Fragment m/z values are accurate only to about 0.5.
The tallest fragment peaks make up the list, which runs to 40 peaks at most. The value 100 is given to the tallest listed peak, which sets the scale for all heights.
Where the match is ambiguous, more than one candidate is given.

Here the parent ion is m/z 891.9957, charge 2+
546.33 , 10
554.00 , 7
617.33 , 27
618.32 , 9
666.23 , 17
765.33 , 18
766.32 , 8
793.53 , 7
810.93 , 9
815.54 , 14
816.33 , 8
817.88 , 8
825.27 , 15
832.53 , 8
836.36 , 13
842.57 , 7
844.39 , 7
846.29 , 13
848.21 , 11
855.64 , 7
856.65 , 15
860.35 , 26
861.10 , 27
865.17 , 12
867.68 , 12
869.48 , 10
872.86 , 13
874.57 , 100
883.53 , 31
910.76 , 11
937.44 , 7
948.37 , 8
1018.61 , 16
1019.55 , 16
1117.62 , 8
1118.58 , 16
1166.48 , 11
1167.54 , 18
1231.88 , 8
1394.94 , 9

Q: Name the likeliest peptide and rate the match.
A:
  [TMT6plex]-C[Carbamidomethyl]YIVATNDAGLK[TMT6plex]	firm

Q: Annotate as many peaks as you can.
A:
- 546.33: y3
- 617.33: y4
- 618.32: y4 iso1
- 666.23: b3
- 765.33: b4
- 766.32: b4 iso1
- 836.36: b5
- 846.29: y6
- 937.44: b6
- 1018.61: y8
- 1117.62: y9
- 1166.48: b8

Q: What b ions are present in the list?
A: b3, b4, b5, b6 and b8.

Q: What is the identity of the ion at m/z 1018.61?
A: That peak, m/z 1018.61, is y8: the last 8 residues (ATNDAGLK), charge 1+.

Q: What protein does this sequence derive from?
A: rRNA-processing protein FCF1 (FCF1, Q05498), residues 150 to 161.